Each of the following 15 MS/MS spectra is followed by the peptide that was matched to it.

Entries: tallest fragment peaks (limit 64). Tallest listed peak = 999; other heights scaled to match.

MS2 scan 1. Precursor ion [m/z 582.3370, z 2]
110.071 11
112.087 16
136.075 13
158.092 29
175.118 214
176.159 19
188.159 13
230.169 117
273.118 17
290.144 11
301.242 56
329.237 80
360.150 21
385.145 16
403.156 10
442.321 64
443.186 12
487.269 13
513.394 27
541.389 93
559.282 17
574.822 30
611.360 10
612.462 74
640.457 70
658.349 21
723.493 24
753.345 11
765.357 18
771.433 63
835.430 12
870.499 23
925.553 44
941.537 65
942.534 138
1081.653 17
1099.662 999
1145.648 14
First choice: (tmt)-VLVVM(ox)SDR - firm
Formula: C47[13C]4H91N12[15N]O15S | Precursor error: +1.0 ppm
Peak identities:
112.09 → imm. R-NH3
158.09 → y1-NH3
175.12 → y1
230.17 → whole tag
273.12 → y2-NH3
290.14 → y2
301.24 → a1
329.24 → b1
360.15 → y3-NH3
442.32 → b2
513.39 → a3
541.39 → b3
559.28 → y5-CH4SO
612.46 → a4
640.46 → b4
658.35 → y6-CH4SO
723.49 → b5-CH4SO
771.43 → y7-CH4SO
835.43 → y7
925.55 → b7-CH4SO

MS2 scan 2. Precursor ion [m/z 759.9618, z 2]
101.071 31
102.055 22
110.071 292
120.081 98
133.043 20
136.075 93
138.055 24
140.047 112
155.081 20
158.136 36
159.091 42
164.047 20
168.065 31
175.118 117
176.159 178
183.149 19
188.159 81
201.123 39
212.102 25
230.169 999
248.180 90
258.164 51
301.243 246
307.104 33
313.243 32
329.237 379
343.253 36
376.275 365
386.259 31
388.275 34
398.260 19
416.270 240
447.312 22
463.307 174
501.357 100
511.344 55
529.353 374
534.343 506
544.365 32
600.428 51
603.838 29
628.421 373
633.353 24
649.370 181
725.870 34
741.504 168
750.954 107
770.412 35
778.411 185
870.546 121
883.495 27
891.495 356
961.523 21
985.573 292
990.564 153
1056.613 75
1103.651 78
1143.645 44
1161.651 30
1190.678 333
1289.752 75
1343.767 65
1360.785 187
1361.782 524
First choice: (tmt)-VSLVLEDASK(tmt) - firm
Formula: C62[13C]8H121N13[15N]2O21 | Precursor error: +1.3 ppm
Peak identities:
102.06 → imm. E
201.12 → int(SL)
230.17 → whole tag
301.24 → a1
329.24 → b1
376.28 → y1
388.28 → a2
398.26 → b2-H2O
416.27 → b2
463.31 → y2
501.36 → a3
511.34 → b3-H2O
529.35 → b3
534.34 → y3
600.43 → a4
628.42 → b4
649.37 → y4
741.50 → b5
750.95 → p-H2O^2
778.41 → y5
870.55 → b6
891.50 → y6
985.57 → b7
990.56 → y7
1056.61 → b8
1103.65 → y8
1143.65 → b9
1190.68 → y9

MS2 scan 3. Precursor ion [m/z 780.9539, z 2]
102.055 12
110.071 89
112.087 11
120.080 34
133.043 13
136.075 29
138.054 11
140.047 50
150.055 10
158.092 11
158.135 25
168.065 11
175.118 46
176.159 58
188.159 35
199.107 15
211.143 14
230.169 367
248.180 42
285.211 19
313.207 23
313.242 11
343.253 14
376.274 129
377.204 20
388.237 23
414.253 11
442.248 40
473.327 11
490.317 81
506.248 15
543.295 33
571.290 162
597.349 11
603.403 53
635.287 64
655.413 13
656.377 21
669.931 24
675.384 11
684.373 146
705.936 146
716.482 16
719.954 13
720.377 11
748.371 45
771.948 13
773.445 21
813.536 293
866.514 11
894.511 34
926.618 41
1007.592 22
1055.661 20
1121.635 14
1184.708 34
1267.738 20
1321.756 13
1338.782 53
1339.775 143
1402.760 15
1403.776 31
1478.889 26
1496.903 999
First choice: (tmt)-M(ox)EEIPLLNK(tmt) - firm
Formula: C64[13C]8H123N13[15N]2O20S | Precursor error: -4.2 ppm
Peak identities:
102.06 → imm. E
230.17 → whole tag
376.27 → y1
377.20 → b1
442.25 → b2-CH4SO
490.32 → y2
506.25 → b2
571.29 → b3-CH4SO
603.40 → y3
635.29 → b3
684.37 → b4-CH4SO
716.48 → y4
720.38 → a4
748.37 → b4
771.95 → p-H2O^2
813.54 → y5
894.51 → b6-CH4SO
926.62 → y6
1007.59 → b7-CH4SO
1055.66 → y7
1121.64 → b8-CH4SO
1184.71 → y8

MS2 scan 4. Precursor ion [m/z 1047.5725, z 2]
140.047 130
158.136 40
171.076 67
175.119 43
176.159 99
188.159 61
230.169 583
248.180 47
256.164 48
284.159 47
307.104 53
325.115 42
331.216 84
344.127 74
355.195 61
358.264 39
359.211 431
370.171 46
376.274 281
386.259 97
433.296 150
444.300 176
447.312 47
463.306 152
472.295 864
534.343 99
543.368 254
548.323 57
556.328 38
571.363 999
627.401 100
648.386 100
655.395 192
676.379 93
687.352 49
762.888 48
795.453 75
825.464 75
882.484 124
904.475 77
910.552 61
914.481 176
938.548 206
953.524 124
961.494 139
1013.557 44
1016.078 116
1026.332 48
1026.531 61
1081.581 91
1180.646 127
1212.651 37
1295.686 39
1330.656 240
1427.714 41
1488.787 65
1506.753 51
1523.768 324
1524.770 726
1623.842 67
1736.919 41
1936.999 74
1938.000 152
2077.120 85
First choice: (tmt)-ELVPMDVQASFNASK(tmt) - firm
Formula: C87[13C]8H154N20[15N]2O28S | Precursor error: +3.4 ppm
Peak identities:
230.17 → whole tag
331.22 → a1
344.13 → int(PMD)
358.26 → y1-H2O
359.21 → b1
376.27 → y1
444.30 → a2
463.31 → y2
472.30 → b2
534.34 → y3
543.37 → a3
571.36 → b3
648.39 → y4
795.45 → y5
882.48 → y6
914.48 → b6
953.52 → y7
1013.56 → b7
1081.58 → y8
1180.65 → y9
1212.65 → b9
1295.69 → y10
1506.75 → y12-NH3
1523.77 → y12

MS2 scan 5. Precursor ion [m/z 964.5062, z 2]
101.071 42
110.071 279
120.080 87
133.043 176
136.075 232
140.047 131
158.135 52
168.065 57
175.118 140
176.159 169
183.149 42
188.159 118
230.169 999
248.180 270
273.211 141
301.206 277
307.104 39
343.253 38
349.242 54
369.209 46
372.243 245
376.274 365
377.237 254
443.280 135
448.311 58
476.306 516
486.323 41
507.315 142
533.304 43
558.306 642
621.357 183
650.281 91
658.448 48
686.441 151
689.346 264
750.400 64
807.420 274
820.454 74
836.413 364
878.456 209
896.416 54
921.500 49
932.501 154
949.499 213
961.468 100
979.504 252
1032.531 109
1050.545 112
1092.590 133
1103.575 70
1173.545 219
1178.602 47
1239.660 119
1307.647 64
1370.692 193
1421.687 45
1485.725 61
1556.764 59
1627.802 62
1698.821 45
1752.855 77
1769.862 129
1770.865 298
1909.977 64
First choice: (tmt)-AAADMFLTAGENMK(tmt) - firm
Formula: C78[13C]8H140N18[15N]2O25S2 | Precursor error: +1.5 ppm
Peak identities:
120.08 → imm. F
230.17 → whole tag
273.21 → a1
301.21 → b1
372.24 → b2
376.27 → y1
443.28 → b3
507.32 → y2
558.31 → b4
621.36 → y3
689.35 → b5
750.40 → y4
807.42 → y5
836.41 → b6
878.46 → y6
921.50 → a7
949.50 → b7
979.50 → y7
1032.53 → b8-H2O
1050.55 → b8
1092.59 → y8
1103.58 → b9-H2O
1178.60 → b10
1239.66 → y9
1307.65 → b11
1370.69 → y10
1421.69 → b12
1485.73 → y11
1556.76 → y12
1627.80 → y13

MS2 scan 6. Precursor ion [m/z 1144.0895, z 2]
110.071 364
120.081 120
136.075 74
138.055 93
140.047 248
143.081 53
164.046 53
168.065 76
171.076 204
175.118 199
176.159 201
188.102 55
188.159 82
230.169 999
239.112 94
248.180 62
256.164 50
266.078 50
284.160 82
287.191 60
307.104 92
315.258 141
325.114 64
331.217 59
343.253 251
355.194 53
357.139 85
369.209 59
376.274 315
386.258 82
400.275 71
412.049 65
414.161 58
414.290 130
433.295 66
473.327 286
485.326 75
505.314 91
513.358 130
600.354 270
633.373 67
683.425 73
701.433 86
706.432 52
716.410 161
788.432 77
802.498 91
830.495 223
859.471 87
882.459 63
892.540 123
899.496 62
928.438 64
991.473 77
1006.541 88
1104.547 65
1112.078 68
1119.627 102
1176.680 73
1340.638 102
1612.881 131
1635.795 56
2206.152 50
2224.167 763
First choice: (tmt)-LAADSTAFLLC(cam)DM(ox)QEK(tmt) - firm
Formula: C93[13C]8H165N21[15N]2O32S2 | Precursor error: +0.1 ppm
Peak identities:
120.08 → imm. F
230.17 → whole tag
315.26 → a1
343.25 → b1
376.27 → y1
414.29 → b2
485.33 → b3
505.31 → y2
600.35 → b4
633.37 → y3
716.41 → y4-CH4SO
788.43 → b6
859.47 → b7
928.44 → y14-H2O^2
991.47 → y6-CH4SO
1006.54 → b8
1104.55 → y7-CH4SO
1119.63 → b9

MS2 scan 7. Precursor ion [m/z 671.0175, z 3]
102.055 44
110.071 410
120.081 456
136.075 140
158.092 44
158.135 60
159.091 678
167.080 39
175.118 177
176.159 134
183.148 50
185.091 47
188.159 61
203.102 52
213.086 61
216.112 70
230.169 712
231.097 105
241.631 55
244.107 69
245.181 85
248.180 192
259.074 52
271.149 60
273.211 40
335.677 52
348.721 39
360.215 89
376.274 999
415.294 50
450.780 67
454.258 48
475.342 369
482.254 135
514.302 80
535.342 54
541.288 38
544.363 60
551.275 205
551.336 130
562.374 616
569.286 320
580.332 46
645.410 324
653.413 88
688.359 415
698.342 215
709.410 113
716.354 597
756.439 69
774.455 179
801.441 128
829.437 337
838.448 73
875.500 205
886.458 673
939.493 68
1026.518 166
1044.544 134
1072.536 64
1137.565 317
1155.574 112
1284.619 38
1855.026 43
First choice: (tmt)-DHSFLGWTEM(ox)SVK(tmt) - firm
Formula: C85[13C]8H141N19[15N]2O26S | Precursor error: +1.0 ppm
Peak identities:
102.06 → imm. E
110.07 → imm. H
120.08 → imm. F
159.09 → imm. W
203.10 → int(TE-CO)
213.09 → int(TE-H2O)
216.11 → int(GW-CO)
230.17 → whole tag
231.10 → int(TE)
241.63 → b2^2
244.11 → int(GW)
376.27 → y1
454.26 → a2
475.34 → y2
482.25 → b2
541.29 → a3
544.36 → y3-H2O
551.28 → b3-H2O
562.37 → y3
569.29 → b3
645.41 → y4-CH4SO
688.36 → a4
698.34 → b4-H2O
709.41 → y4
716.35 → b4
774.46 → y5-CH4SO
801.44 → a5
829.44 → b5
838.45 → y5
875.50 → y6-CH4SO
886.46 → b6
939.49 → y6
1044.54 → a7
1072.54 → b7
1155.57 → b8-H2O
1284.62 → b9-H2O

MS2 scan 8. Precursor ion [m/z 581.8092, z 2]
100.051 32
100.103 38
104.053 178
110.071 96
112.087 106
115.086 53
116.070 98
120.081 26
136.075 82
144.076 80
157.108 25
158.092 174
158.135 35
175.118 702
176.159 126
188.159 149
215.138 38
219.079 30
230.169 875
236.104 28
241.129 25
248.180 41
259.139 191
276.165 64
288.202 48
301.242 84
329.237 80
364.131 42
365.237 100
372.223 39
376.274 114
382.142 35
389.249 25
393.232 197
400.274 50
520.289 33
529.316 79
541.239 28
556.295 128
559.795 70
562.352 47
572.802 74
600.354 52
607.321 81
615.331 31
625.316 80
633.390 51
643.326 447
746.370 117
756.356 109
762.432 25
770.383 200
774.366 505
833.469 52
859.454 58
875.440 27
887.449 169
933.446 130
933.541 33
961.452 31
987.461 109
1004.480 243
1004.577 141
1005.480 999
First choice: (tmt)-YYSMITR - firm
Formula: C50[13C]4H84N11[15N]O14S | Precursor error: -1.4 ppm
Peak identities:
104.05 → imm. M
112.09 → imm. R-NH3
136.08 → imm. Y
157.11 → y1-H2O
158.09 → y1-NH3
175.12 → y1
215.14 → int(IT)
219.08 → int(SM)
230.17 → whole tag
259.14 → y2-NH3
276.17 → y2
364.13 → int(YSM-H2O)
365.24 → a1
372.22 → y3-NH3
382.14 → int(YSM)
389.25 → y3
393.23 → b1
520.29 → y4
556.30 → b2
572.80 → p-H2O^2
607.32 → y5
615.33 → a3
625.32 → b3-H2O
643.33 → b3
746.37 → a4
756.36 → b4-H2O
770.38 → y6
774.37 → b4
859.45 → a5
887.45 → b5

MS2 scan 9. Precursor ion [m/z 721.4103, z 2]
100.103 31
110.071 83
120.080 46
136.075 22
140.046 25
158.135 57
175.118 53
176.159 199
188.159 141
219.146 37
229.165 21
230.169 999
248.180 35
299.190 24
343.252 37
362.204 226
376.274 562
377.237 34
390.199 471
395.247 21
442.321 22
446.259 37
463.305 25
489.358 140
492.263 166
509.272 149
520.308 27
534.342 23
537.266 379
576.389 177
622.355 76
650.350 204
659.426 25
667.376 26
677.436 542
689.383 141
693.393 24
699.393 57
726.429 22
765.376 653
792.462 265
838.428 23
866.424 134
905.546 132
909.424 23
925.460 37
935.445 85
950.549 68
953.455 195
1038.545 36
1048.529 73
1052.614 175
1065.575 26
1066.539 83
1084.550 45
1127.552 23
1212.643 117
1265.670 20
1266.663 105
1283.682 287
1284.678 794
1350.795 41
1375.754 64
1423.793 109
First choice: (tmt)-C(cam)FIDTSIK(tmt) - firm
Formula: C59[13C]8H110N12[15N]2O18S | Precursor error: +0.6 ppm
Peak identities:
120.08 → imm. F
230.17 → whole tag
362.20 → a1
376.27 → y1
390.20 → b1
489.36 → y2
509.27 → a2
537.27 → b2
576.39 → y3
622.36 → a3
650.35 → b3
659.43 → y4-H2O
677.44 → y4
765.38 → b4
792.46 → y5
838.43 → a5
866.42 → b5
905.55 → y6
925.46 → a6
935.45 → b6-H2O
953.46 → b6
1038.55 → a7
1048.53 → b7-H2O
1052.61 → y7
1066.54 → b7

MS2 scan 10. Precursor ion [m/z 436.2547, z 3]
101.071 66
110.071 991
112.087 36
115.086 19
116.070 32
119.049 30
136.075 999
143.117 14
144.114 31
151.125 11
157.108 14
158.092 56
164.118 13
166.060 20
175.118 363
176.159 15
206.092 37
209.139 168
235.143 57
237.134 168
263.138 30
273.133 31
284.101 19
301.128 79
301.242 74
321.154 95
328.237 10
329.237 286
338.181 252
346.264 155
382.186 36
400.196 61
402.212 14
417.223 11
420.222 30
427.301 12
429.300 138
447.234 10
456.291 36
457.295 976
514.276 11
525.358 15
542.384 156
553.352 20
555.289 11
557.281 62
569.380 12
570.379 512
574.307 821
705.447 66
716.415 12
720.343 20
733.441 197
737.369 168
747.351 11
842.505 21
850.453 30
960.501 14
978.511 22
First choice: (tmt)-VQLYHVYR - firm
Formula: C59[13C]4H96N15[15N]O14 | Precursor error: +2.0 ppm
Peak identities:
101.07 → imm. Q
110.07 → imm. H
112.09 → imm. R-NH3
136.08 → imm. Y
157.11 → y1-H2O
158.09 → y1-NH3
175.12 → y1
209.14 → int(HV-CO)
235.14 → int(VY-CO)
237.13 → int(HV)
263.14 → int(VY)
273.13 → int(YH-CO)
301.13 → int(YH)
301.24 → a1
321.15 → y2-NH3
329.24 → b1
338.18 → y2
400.20 → int(YHV)
420.22 → y3-NH3
429.30 → a2
457.30 → b2
542.38 → a3
553.35 → b3-NH3
557.28 → y4-NH3
570.38 → b3
574.31 → y4
705.45 → a4
716.42 → b4-NH3
720.34 → y5-NH3
733.44 → b4
737.37 → y5
850.45 → y6
978.51 → y7

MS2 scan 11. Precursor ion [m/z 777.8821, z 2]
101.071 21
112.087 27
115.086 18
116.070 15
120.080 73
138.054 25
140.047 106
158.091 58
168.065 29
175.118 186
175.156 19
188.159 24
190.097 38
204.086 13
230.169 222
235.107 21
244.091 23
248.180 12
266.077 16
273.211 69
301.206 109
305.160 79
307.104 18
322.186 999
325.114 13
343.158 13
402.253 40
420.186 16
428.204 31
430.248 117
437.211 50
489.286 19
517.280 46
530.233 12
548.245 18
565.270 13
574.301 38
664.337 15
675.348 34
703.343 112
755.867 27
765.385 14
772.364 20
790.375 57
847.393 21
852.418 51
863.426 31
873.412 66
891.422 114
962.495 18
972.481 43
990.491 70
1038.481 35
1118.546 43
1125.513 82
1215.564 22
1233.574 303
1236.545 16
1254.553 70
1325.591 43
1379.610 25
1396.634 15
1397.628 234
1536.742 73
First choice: (tmt)-AESGESTVQDFR - firm
Formula: C62[13C]4H104N17[15N]O25 | Precursor error: -1.8 ppm
Peak identities:
101.07 → imm. Q
112.09 → imm. R-NH3
120.08 → imm. F
158.09 → y1-NH3
175.12 → y1
230.17 → whole tag
244.09 → int(QD)
273.21 → a1
301.21 → b1
305.16 → y2-NH3
322.19 → y2
343.16 → int(VQD)
402.25 → a2
420.19 → y3-NH3
430.25 → b2
437.21 → y3
489.29 → a3
517.28 → b3
548.25 → y4-NH3
565.27 → y4
574.30 → b4
664.34 → y5
675.35 → a5
703.34 → b5
765.39 → y6
772.36 → b6-H2O
790.38 → b6
852.42 → y7
863.43 → a7
873.41 → b7-H2O
891.42 → b7
962.50 → a8
972.48 → b8-H2O
990.49 → b8
1038.48 → y9
1118.55 → b9
1125.51 → y10
1215.56 → b10-H2O
1233.57 → b10
1236.55 → y11-H2O
1254.55 → y11

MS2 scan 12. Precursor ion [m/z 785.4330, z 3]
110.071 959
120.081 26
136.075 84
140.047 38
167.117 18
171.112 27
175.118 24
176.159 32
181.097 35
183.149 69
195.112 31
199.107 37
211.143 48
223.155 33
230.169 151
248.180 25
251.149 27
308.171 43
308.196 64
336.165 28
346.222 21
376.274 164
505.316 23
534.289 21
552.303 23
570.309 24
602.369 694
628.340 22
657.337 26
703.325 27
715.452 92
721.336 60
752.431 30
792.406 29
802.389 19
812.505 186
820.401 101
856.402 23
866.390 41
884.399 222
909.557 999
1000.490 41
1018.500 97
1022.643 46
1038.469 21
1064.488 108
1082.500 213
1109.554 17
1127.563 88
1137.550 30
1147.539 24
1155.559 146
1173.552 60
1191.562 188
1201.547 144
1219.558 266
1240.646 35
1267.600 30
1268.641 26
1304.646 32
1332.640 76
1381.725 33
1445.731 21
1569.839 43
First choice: (tmt)-M(ox)QESYPTHIIPPLPEK(tmt) - firm
Formula: C102[13C]8H174N22[15N]2O30S | Precursor error: +0.6 ppm
Peak identities:
110.07 → imm. H
136.08 → imm. Y
167.12 → int(PP-CO)
171.11 → int(PT-CO)
181.10 → int(PT-H2O)
183.15 → int(IP-CO)
195.11 → int(PP)
199.11 → int(PT)
211.14 → int(IP)
223.16 → int(HI-CO)
230.17 → whole tag
251.15 → int(HI)
308.20 → int(IPP)
336.17 → int(PTH)
376.27 → y1
505.32 → y2
534.29 → int(PPLPE)
570.31 → b3-CH4SO
602.37 → y3
657.34 → b4-CH4SO
703.33 → b4-H2O
715.45 → y4
721.34 → b4
812.51 → y5
820.40 → b5-CH4SO
856.40 → a5
866.39 → b5-H2O
884.40 → b5
909.56 → y6
1018.50 → b7-CH4SO
1022.64 → y7
1064.49 → b7-H2O
1082.50 → b7
1155.56 → b8-CH4SO
1191.56 → a8
1201.55 → b8-H2O
1219.56 → b8
1268.64 → b9-CH4SO
1304.65 → a9
1332.64 → b9
1381.73 → b10-CH4SO
1445.73 → b10

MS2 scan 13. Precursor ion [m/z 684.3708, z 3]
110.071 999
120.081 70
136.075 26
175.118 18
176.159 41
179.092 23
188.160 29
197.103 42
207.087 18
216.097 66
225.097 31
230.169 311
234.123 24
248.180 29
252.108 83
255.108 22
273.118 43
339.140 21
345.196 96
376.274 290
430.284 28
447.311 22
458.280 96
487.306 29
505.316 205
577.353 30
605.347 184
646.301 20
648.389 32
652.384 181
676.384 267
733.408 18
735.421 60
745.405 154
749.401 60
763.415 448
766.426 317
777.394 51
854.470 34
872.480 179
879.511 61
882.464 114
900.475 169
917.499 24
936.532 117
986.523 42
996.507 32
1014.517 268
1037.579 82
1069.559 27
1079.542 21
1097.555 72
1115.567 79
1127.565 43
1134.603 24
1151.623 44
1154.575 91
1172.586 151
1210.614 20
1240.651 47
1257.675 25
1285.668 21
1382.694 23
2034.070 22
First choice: (tmt)-DLFASHNTGINFEK(tmt) - firm
Formula: C87[13C]8H145N21[15N]2O27 | Precursor error: +0.8 ppm
Peak identities:
110.07 → imm. H
120.08 → imm. F
197.10 → int(SH-CO)
207.09 → int(SH-H2O)
216.10 → int(NT)
225.10 → int(SH)
230.17 → whole tag
252.11 → int(HN)
255.11 → int(NTG-H2O)
273.12 → int(NTG)
339.14 → int(SHN)
345.20 → b1
376.27 → y1
430.28 → a2
458.28 → b2
487.31 → y2-H2O
505.32 → y2
577.35 → a3
605.35 → b3
648.39 → a4
652.38 → y3
676.38 → b4
735.42 → a5
745.41 → b5-H2O
749.40 → y4-NH3
763.42 → b5
766.43 → y4
872.48 → a6
879.51 → y5
882.46 → b6-H2O
900.48 → b6
936.53 → y6
986.52 → a7
996.51 → b7-H2O
1014.52 → b7
1037.58 → y7
1097.56 → b8-H2O
1115.57 → b8
1134.60 → y8-NH3
1151.62 → y8
1154.58 → b9-H2O
1172.59 → b9
1257.68 → a10
1285.67 → b10
1382.69 → b11-NH3

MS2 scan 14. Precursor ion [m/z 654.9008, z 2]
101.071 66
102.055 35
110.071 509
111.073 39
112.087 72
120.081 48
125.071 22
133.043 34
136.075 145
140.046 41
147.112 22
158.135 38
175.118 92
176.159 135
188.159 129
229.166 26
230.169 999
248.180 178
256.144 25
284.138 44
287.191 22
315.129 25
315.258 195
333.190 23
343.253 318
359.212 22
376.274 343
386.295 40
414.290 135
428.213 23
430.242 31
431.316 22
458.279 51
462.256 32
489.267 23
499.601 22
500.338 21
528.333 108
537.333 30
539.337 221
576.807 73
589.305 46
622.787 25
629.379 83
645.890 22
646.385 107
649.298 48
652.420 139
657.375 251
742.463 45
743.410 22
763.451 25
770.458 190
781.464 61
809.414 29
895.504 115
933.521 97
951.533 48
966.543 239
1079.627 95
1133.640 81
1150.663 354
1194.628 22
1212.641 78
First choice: (tmt)-LANELYK(tmt) - firm
Formula: C55[13C]8H103N11[15N]2O16 | Precursor error: +1.2 ppm
Peak identities:
102.06 → imm. E
136.08 → imm. Y
230.17 → whole tag
315.13 → int(ANE)
315.26 → a1
343.25 → b1
376.27 → y1
386.30 → a2
414.29 → b2
428.21 → int(ANEL)
500.34 → a3
528.33 → b3
539.34 → y2
629.38 → a4
645.89 → p-H2O^2
646.39 → p-NH3^2
652.42 → y3
657.38 → b4
742.46 → a5
763.45 → y4-H2O
770.46 → b5
781.46 → y4
895.50 → y5
933.52 → b6
966.54 → y6

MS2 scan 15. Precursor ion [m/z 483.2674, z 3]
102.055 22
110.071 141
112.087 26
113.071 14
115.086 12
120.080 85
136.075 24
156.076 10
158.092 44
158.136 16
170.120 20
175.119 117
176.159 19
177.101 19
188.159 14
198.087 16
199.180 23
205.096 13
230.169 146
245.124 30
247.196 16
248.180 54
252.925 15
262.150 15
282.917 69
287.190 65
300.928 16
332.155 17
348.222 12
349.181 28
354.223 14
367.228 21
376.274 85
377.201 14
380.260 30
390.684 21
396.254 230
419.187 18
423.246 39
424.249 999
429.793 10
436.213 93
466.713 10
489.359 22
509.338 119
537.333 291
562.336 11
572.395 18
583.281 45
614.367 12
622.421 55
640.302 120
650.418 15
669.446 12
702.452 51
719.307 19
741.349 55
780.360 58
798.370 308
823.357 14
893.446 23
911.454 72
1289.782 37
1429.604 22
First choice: (tmt)-GHIIGTGFSSSR - firm
Formula: C60[13C]4H103N18[15N]O19 | Precursor error: +1.5 ppm
Peak identities:
110.07 → imm. H
112.09 → imm. R-NH3
120.08 → imm. F
158.09 → y1-NH3
175.12 → y1
177.10 → int(GF-CO)
205.10 → int(GF)
230.17 → whole tag
245.12 → y2-NH3
262.15 → y2
287.19 → b1
332.16 → y3-NH3
349.18 → y3
354.22 → b5^2
390.68 → y8-H2O^2
396.25 → a2
419.19 → y4-NH3
424.25 → b2
436.21 → y4
509.34 → a3
537.33 → b3
583.28 → y5
622.42 → a4
640.30 → y6
650.42 → b4
741.35 → y7
780.36 → y8-H2O
798.37 → y8
893.45 → y9-H2O
911.45 → y9

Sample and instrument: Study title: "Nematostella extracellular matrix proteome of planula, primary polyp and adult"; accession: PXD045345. The sample under study is from Nematostella vectensis. Digestion protease: trypsin. Instrument = Q Exactive.